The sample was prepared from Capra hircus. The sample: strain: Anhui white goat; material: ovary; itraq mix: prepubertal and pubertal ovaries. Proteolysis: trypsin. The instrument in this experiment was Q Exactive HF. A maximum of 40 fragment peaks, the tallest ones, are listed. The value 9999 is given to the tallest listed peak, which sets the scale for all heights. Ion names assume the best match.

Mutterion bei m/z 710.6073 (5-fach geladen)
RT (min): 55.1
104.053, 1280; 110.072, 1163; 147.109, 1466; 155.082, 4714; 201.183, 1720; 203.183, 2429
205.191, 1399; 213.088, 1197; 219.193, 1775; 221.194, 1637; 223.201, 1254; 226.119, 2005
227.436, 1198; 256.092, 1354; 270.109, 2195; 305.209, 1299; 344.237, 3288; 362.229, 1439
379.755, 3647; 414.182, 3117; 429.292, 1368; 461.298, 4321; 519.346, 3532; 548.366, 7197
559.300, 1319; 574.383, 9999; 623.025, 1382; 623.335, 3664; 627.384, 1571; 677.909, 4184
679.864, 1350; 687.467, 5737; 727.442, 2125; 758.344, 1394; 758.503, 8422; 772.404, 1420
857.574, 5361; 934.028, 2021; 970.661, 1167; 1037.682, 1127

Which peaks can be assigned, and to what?
y2 at 548.366, y4 at 1037.682, y4++ at 519.346, y6++ at 627.384, y7++ at 677.909, y8++ at 727.442, y12++ at 934.028, y12+++ at 623.025, b1 at 362.229, b2 at 461.298, b3 at 574.383, b4 at 687.467, b5 at 758.503, b6 at 857.574, b7 at 970.661, PG internal at 155.082, DP internal at 213.088, PGA internal at 226.119, DPG internal at 270.109, imm. M at 104.053, whole tag at 305.209

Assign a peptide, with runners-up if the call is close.
(+304.21)-GVLIAVLDTGVDPGAPGMQVTTDGK(+304.21)PK(+304.21) (prob. 0.99)

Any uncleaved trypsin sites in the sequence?
The peptide contains none.

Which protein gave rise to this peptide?
Tripeptidyl-peptidase 2 (TPP2, A0A452ECQ2), residues 37 to 63.